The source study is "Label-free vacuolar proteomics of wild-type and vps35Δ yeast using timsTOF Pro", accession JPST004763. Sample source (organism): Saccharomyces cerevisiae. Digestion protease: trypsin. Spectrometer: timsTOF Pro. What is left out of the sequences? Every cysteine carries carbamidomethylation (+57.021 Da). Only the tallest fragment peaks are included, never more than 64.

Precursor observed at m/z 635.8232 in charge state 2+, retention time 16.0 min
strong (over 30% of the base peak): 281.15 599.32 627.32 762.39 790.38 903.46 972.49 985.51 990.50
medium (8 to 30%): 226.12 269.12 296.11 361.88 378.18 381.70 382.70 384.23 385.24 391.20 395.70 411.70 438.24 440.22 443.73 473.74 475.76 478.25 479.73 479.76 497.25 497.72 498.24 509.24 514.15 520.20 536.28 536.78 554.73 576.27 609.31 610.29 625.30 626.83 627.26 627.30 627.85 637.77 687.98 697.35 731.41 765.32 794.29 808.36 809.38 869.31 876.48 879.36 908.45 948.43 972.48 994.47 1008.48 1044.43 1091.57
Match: ERINNYISVY, probability 99%
Formula: C57H87N15O18
Calculated monoisotopic mass: 1269.6354 Da
Error: -2.8 ppm
Backbone bonds with an ion: 5 of 9
Organism: Saccharomyces cerevisiae
Observed mass: 1269.632 Da
Order not fixed by the main ion series: E1-R2, I3-N5, V9-Y10
Labelled peaks: 281.15 y2 | 985.51 y8 | 627.32 b5 | 790.38 b6 | 395.70 b6++ | 903.46 b7 | 990.50 b8 | 269.12 b2-NH3 | 609.31 b5-H2O | 610.29 b5-NH3 | 443.73 b7-NH3++ | 972.49 b8-H2O | 536.28 b9-H2O++ | 536.78 b9-NH3++ | 599.32 a5 | 762.39 a6 | 626.83 p-H2O++